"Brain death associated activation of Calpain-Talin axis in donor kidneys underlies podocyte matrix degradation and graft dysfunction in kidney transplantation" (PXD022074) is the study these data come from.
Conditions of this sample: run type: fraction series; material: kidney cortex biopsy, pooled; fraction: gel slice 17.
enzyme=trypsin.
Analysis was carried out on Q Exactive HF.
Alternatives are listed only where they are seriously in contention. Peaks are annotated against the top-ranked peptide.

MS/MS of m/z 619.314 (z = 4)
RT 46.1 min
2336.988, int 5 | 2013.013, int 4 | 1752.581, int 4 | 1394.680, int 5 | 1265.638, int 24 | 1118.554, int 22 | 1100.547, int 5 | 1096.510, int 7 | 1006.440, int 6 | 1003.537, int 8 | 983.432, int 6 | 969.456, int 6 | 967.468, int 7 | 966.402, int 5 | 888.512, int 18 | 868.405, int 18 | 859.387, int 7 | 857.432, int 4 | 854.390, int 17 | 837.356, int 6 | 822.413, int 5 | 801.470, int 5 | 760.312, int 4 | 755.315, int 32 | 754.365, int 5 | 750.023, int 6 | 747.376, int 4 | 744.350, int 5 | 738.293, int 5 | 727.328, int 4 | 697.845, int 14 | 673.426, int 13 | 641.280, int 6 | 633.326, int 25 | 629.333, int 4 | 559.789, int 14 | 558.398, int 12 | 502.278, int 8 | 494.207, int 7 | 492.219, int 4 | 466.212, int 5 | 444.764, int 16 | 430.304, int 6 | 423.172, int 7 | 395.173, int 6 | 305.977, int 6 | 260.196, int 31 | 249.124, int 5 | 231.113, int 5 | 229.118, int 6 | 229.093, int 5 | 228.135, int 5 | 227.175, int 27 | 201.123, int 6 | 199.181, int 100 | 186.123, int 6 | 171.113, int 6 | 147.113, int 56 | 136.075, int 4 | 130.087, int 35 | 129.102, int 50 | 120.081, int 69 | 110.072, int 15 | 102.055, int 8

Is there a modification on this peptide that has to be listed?
Nope.

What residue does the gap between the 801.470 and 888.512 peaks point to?
Subtraction gives 87.042, which matches the residue mass of serine (S) (87.032).

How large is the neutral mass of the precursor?
2473.227 Da; that is (m/z − 1.00728) times 4.

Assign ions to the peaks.
y(1): 147.113
y(2): 260.196
y(4): 430.304
y(5): 558.398
y(6): 673.426
y(7): 801.470
y(8): 888.512
y(8)(2+): 444.764
y(9): 1003.537
y(9)(2+): 502.278
y(10): 1118.554
y(10)(2+): 559.789
y(11): 1265.638
y(11)(2+): 633.326
y(12): 1394.680
y(12)(2+): 697.845
y(13)(2+): 747.376
y(20)(3+): 750.023
b(2): 227.175
y(1)-H2O: 129.102
y(1)-NH3: 130.087
y(10)-H2O: 1100.547
a(2): 199.181
int AV: 171.113
int VE-CO: 201.123
int LN: 228.135
int NN: 229.093
int VE: 229.118
int NNGH: 423.172
imm. E: 102.055
imm. H: 110.072
imm. F: 120.081

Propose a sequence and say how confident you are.
ILNNGHAFNVEFDDSQDKAVLK - high, 99%

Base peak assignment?
m/z 199.181 = a(2); the first 2 residues (IL), charge 1+, minus CO.

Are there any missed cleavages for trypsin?
missed=1; after K18.

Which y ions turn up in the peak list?
y1, y2, y4, y5, y6, y7, y8, y9, y10, y11, y12, y13 and y20.